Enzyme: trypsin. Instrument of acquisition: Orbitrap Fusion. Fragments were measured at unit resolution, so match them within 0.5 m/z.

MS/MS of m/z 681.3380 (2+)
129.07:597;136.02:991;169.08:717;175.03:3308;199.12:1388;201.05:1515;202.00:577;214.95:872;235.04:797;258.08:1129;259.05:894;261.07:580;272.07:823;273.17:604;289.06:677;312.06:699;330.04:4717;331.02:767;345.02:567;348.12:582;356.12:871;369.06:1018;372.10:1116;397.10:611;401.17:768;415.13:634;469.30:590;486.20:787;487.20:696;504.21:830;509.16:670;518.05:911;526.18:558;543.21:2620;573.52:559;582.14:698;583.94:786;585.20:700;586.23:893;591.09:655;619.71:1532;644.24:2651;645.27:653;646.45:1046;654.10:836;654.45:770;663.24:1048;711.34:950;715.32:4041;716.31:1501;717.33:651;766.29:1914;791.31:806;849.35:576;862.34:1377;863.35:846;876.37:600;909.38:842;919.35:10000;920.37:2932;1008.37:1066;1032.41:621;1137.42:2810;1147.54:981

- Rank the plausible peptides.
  {"VDDIGFATGPVDR": "firm"}

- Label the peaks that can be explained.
    175.03 y1
  214.95 b2
  272.07 y2-H2O
  312.06 b3-H2O
  330.04 b3
  372.10 y3-NH3
  415.13 a4
  486.20 y4
  526.18 y5-NH3
  543.21 y5
  644.24 y6
  645.27 y6 isotope
  715.32 y7
  716.31 y7 isotope
  791.31 a8
  862.34 y8
  863.35 y8 isotope
  876.37 b9
  919.35 y9
  920.37 y9 isotope
  1032.41 y10
  1147.54 y11

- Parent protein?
  Na-Ca exchanger/integrin-beta4 (Tery_0657, Q118H8), residues 1018 to 1030.

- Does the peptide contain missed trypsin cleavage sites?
  There are none.

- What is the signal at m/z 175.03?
  m/z 175.03 is due to y1, that is, the last residue (R), charge 1+.